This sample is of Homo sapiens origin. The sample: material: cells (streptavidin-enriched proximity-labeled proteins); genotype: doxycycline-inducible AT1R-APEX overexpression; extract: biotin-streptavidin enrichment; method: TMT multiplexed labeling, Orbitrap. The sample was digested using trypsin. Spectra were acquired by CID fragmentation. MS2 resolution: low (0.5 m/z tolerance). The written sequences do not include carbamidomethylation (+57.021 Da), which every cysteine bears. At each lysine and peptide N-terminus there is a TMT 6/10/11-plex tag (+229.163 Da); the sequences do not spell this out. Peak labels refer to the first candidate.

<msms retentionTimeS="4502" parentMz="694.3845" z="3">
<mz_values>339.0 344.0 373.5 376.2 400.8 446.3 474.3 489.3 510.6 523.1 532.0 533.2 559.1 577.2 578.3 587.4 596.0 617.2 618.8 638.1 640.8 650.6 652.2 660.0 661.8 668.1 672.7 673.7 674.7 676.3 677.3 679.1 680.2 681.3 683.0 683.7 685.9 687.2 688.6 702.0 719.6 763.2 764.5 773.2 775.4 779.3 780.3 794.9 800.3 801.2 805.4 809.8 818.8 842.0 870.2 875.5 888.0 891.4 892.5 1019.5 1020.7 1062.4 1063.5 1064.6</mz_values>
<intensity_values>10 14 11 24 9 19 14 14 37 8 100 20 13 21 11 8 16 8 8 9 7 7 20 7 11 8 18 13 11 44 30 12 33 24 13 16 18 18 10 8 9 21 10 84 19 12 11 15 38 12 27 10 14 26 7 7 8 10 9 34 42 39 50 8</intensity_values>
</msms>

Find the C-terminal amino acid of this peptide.
R (arginine).

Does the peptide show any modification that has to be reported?
No modification to report.

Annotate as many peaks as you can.
m/z 533.2: y5
m/z 680.2: y6
m/z 779.3: y7
m/z 1062.4: y9
m/z 532.0: y9++
m/z 596.0: y10++
m/z 660.0: y11++
m/z 870.2: y15++
m/z 577.2: b3
m/z 676.3: b4
m/z 891.4: b6
m/z 1019.5: b7
m/z 652.2: b9++
m/z 818.8: b12++
m/z 446.3: y4 or b6++
m/z 688.6: parent-H2O+++
m/z 578.3: b3 isotope

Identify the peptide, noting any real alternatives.
1. IAYVSQQPWVFSGTLR 0.99

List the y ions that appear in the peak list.
y5, y6, y7, y9, y10, y11 and y15.